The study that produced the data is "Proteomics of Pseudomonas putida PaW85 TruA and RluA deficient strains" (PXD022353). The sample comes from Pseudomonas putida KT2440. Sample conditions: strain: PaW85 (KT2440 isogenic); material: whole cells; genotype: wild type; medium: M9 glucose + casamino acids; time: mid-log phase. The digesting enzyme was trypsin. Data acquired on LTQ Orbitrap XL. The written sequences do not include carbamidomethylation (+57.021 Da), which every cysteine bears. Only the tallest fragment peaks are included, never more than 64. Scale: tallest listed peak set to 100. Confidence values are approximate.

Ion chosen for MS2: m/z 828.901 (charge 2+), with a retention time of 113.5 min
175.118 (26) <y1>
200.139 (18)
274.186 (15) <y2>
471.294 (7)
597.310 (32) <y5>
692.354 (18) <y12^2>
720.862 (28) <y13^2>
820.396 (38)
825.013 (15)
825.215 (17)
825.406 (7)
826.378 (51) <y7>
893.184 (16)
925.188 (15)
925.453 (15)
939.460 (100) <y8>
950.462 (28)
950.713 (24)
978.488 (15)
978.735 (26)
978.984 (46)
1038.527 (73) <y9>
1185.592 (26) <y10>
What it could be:
1. DTGPTFVINDHGEVR	firm, 99%
Mods: none
Formula: C71H109N21O25
Calculated monoisotopic mass: 1655.7903 Da
Matched intensity: 56%
Bonds covered: 9 of 14
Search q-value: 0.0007
Species: Pseudomonas putida
Observed mass: 1655.787 Da